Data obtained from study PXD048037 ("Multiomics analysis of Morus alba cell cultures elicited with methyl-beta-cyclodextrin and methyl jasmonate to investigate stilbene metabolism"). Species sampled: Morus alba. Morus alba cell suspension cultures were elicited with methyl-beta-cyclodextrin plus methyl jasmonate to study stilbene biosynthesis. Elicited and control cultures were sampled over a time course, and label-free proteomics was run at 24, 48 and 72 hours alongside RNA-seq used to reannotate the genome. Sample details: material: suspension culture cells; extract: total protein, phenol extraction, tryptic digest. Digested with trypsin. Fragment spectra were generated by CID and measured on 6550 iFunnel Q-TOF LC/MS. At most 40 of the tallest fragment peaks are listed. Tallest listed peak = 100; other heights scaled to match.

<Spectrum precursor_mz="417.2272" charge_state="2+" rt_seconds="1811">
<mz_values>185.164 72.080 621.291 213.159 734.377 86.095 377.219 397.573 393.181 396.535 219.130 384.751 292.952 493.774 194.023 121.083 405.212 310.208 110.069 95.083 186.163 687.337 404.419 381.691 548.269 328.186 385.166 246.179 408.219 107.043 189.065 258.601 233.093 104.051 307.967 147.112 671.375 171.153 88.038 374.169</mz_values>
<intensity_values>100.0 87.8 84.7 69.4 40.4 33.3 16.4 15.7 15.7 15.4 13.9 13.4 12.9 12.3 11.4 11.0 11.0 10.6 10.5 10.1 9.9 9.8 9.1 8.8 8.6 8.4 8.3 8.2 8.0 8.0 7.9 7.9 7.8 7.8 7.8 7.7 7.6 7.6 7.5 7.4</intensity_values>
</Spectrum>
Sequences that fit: {"VLDEMVK": "confident"}
PTMs: none
Precursor mass error: +4.1 ppm
Matched intensity: 64%
Bonds covered: 6 of 6
Source protein: TOM1-like protein 2 (L484_019679, W9QN04)
Observed mass: 832.440 Da
Order not fixed by the main ion series: none
Fragment annotation:
mz,ion
147.112,y1
246.179,y2
377.219,y3
621.291,y5
734.377,y6
213.159,b2
328.186,b3
687.337,b6
185.164,a2
408.219,precursor-18(2+)
72.080,imm. V
86.095,imm. L/I
88.038,imm. D
104.051,imm. M